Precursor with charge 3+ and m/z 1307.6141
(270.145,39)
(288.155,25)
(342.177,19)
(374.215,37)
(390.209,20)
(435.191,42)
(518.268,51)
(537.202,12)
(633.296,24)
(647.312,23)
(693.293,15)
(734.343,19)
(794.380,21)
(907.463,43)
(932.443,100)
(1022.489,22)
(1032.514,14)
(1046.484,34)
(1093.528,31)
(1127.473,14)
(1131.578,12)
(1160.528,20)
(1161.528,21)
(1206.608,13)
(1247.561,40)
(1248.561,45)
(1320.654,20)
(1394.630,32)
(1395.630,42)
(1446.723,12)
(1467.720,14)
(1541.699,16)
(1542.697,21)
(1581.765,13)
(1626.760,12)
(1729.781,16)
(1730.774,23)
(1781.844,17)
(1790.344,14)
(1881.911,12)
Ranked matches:
#1 NINPTETQAWADLTAHFETAQNFNLADLFSADAQR (prob. 0.90)
Modifications: none; Chemical formula: C172H254N48O58; Error: -5.0 ppm; Backbone bonds with an ion: 12 of 34; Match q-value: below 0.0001; From protein: Glucose-6-phosphate isomerase (pgi, B6ELK8); Location: 4-38; Protein's organism: Aliivibrio salmonicida; Residues whose order the peaks leave open: N1-N3, P4-E18, T19-Q21, S30-D32, A33-R35
Fragment annotation:
907.463  y8
374.215  y3
1093.528  y10
647.312  y6
1022.489  y9
794.380  y7
1320.654  y12
342.177  b3
1781.844  y32-NH3(2+)
1467.720  y13
1790.344  y32(2+)
1581.765  y14
1206.608  y11
1881.911  y17

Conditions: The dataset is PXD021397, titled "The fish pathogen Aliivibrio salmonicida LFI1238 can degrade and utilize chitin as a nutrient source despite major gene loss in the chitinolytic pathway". The sample derives from Aliivibrio salmonicida LFI1238. Sample details: strain: LFI1238; medium: minimal medium with 1% beta-chitin as sole carbon source; time: mid-exponential phase. The enzyme used for digestion was trypsin. How were the spectra acquired? On Q Exactive, using HCD.